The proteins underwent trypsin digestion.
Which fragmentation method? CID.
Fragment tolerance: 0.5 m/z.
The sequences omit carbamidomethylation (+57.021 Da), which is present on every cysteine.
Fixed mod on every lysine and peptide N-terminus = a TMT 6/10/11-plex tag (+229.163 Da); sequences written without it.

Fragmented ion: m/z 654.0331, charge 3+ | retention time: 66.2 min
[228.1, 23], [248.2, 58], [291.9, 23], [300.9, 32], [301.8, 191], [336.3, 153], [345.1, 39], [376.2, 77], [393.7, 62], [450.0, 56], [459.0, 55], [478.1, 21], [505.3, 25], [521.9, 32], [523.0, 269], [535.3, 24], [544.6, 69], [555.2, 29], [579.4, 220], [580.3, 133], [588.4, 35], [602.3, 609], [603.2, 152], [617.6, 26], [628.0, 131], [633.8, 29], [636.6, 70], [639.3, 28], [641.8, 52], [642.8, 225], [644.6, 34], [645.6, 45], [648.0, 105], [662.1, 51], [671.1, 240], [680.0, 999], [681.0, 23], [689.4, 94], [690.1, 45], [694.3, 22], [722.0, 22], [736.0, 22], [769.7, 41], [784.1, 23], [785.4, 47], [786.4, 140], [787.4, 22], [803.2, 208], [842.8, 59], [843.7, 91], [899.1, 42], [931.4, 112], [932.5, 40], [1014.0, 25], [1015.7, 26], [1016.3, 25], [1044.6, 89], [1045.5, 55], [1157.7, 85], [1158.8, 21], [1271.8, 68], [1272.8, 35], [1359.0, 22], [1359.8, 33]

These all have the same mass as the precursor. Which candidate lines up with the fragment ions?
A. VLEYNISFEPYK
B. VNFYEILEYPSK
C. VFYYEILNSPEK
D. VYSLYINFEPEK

Candidate C, VFYYEILNSPEK.

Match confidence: 99%
Matched peaks:
301.8  y_3++
345.1  y_4++
376.2  y_1
459.0  y_6++
505.3  y_2
523.0  b_6++
579.4  b_7++
602.3  y_3
603.2  y_3 iso1
639.3  b_3
648.0  prec-H2O+++
680.0  b_9++
689.4  y_4
786.4  y_5-NH3
787.4  y_5-NH3 iso1
803.2  y_5
931.4  b_5
932.5  b_5 iso1
1044.6  b_6
1045.5  b_6 iso1
1157.7  b_7
1158.8  b_7 iso1
1271.8  b_8
1272.8  b_8 iso1